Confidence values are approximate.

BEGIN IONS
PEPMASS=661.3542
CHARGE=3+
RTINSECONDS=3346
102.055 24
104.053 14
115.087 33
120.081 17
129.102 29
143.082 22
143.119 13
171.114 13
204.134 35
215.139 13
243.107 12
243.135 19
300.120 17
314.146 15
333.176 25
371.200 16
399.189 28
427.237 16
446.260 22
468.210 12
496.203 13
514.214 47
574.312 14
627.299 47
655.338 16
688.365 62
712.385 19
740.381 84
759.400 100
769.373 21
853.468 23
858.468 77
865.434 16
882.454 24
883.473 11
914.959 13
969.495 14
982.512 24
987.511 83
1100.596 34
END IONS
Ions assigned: 204.134 [y2 +GK], 333.176 [y3 +E], 446.260 [y4 +I], 688.365 [y6 +NQ], 759.400 [y7 +A], 858.468 [y8 +V], 987.511 [y9 +E], 1100.596 [y10 +I], 143.082 [b2 +AA], 769.373 [b8], 882.454 [b9 +L], 129.102 [y1-H2O], 371.200 [y7-H2O^2], 969.495 [y9-H2O], 115.087 [a2], 143.119 [internal-VA-CO], 171.114 [internal-VA], 215.139 [internal-IE-CO], 243.107 [internal-NQ], 243.135 [internal-IE], 300.120 [internal-PSD], 314.146 [internal-ANQ], 399.189 [internal-PSDV], 514.214 [internal-PSDVD], 627.299 [internal-PSDVDL], 102.055 [Imm-E]
Plausible peptides:
1. AAPSDVDLLIEVANQIEGK: secure, 99%
Molecular formula: C86H144N22O31 | Explained intensity: 74% | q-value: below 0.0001 | From protein: NADH dehydrogenase (Quinone) (Amuc_1612, B2ULY8) | Residues: 398-416 | Organism: Akkermansia muciniphila | Neutral mass: 1981.041 Da

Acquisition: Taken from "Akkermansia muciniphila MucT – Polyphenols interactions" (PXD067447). Biological source: Akkermansia muciniphila ATCC BAA-835. Recorded for this sample: strain: MucT (ATCC BAA-835); material: cells; medium: basal medium; treatment: vehicle control; time: 12 h. Enzyme: trypsin. The mass spectrometer used was Orbitrap Exploris 480, with HCD as the fragmentation method.